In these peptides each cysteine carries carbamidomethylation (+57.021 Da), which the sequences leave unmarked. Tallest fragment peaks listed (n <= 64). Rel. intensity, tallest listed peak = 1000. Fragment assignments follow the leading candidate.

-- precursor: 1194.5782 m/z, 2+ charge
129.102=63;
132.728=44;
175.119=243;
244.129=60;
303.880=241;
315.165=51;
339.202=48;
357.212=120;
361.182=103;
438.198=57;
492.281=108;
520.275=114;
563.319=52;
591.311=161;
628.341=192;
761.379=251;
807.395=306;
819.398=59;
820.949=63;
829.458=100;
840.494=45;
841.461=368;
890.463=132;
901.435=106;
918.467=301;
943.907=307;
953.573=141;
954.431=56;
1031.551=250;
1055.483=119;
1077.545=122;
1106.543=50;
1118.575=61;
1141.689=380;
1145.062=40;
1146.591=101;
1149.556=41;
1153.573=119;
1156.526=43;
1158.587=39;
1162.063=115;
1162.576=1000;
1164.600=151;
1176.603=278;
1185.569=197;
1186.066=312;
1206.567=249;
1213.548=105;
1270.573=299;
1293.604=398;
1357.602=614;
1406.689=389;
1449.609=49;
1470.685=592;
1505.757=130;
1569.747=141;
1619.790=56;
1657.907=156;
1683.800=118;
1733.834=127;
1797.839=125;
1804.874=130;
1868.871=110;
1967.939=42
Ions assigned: y(1) 175.119; y(3) 361.182; y(7) 807.395; y(8) 954.431; y(9) 1055.483; y(10) 1156.526; y(11) 1213.548; y(12) 1270.573; y(13) 1357.602; y(14) 1470.685; y(15) 1569.747; y(16) 1683.800; y(17) 1797.839; y(18) 1868.871; b(2) 244.129; b(3) 357.212; b(4) 520.275; b(5) 591.311; b(7) 819.398; b(8) 918.467; b(9) 1031.551; b(10) 1118.575; y(11)-CH4SO 1149.556; y(12)-CH4SO 1206.567; y(13)-CH4SO 1293.604; y(14)-CH4SO 1406.689; y(15)-CH4SO 1505.757; y(16)-CH4SO 1619.790; y(17)-CH4SO 1733.834; y(18)-CH4SO 1804.874; y(19)-CH4SO 1967.939; b(3)-H2O 339.202; b(8)-NH3 901.435; a(4) 492.281; a(5) 563.319; precursor-CH4SO^2+ 1162.576; precursor-H2O^2+ 1185.569; precursor-NH3^2+ 1186.066; int(LSGG) 315.165
Likeliest peptide: KDLYANNVLSGGTTM(+15.99)YP(+15.99)GIADR, 0.30
Neutral mass: 2387.142 Da

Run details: Species: Homo sapiens. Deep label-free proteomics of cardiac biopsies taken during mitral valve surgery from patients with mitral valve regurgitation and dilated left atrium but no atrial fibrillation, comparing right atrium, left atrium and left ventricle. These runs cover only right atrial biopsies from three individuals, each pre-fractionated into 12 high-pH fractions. Sample details: material: right atrium biopsy; clinical group: mitral valve regurgitation; fraction: 1. For digestion, trypsin was used. Spectra were acquired by HCD fragmentation; the instrument was Q Exactive.